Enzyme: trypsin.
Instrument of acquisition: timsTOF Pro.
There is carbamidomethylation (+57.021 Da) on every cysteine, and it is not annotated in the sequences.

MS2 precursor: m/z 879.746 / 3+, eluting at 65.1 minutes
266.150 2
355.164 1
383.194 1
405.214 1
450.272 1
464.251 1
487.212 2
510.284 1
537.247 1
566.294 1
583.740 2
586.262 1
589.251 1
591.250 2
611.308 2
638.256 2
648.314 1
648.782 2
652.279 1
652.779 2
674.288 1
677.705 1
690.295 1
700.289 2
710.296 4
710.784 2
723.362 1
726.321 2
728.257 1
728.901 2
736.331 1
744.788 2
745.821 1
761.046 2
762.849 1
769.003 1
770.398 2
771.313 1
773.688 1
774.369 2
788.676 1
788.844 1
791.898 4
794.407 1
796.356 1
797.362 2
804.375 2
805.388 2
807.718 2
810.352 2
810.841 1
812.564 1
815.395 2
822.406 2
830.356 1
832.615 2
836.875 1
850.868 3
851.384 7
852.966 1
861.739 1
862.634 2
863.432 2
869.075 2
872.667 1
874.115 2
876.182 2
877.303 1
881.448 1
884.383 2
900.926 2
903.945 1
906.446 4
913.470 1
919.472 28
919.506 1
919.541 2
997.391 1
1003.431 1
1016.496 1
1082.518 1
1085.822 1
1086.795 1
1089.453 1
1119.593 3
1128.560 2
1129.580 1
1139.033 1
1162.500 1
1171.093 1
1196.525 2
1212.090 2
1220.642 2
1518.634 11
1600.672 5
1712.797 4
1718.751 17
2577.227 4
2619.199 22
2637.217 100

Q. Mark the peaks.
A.
m/z 464.251: y4
m/z 537.247: b9(2+)
m/z 589.251: b5
m/z 652.279: b11(2+)
m/z 690.295: b6
m/z 700.289: b12-H2O(2+)
m/z 723.362: y6
m/z 774.369: y14-NH3(2+)
m/z 805.388: y7-NH3
m/z 807.718: y21(3+)
m/z 810.352: b14(2+)
m/z 822.406: y7
m/z 850.868: b15-H2O(2+)
m/z 900.926: y16(2+)
m/z 919.472: y8
m/z 1016.496: y18-NH3(2+)
m/z 1082.518: y19(2+)
m/z 1119.593: y10
m/z 1196.525: b21(2+)
m/z 1220.642: y11
m/z 1518.634: b13
m/z 1718.751: b15
m/z 2637.217: prec

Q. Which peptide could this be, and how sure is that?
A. DTKEDTFHVDDNTTVPVQMMSVK, probability 0.99